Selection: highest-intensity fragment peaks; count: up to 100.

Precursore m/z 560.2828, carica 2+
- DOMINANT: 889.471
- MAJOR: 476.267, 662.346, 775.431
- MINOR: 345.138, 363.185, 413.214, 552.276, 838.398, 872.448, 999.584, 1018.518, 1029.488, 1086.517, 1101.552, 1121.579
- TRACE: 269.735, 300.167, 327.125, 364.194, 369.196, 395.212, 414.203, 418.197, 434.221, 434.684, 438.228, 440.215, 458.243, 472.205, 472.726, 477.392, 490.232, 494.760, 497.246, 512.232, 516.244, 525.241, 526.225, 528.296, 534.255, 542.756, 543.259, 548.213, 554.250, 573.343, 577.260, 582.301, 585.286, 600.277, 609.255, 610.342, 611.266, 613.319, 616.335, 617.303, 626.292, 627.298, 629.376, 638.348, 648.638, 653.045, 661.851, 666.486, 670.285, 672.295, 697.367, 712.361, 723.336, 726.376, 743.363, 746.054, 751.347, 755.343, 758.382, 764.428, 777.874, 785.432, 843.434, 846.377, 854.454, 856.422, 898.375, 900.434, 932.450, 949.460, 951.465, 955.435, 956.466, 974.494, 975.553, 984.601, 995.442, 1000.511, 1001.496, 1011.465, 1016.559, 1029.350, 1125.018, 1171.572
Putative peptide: TENLWLSEK
ID confidence: 0.99
Chemical formula: C50H78N12O17; Calculated mass: 1118.5608 Da; Explained intensity: 53%; Cleavages seen: 6 of 8; Measured neutral mass: 1118.551 Da
Matched peaks: 889.471 is y7 | 662.346 is y5 | 775.431 is y6 | 476.267 is y4 | 363.185 is y3 | 345.138 is b3 | 1018.518 is y8 | 872.448 is y7-NH3 | 1001.496 is y8-NH3 | 327.125 is b3-H2O | 516.244 is WLSE internal | 300.167 is LW internal | 1000.511 is y8-H2O | 626.292 is b5-H2O | 440.215 is b4-H2O

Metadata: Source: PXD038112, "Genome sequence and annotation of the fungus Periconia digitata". Material from Periconia digitata was analysed. Experimental condition: strain: Y3 (CNCM I-4278); material: mycelium. For digestion, trypsin was used. The data come from timsTOF Pro.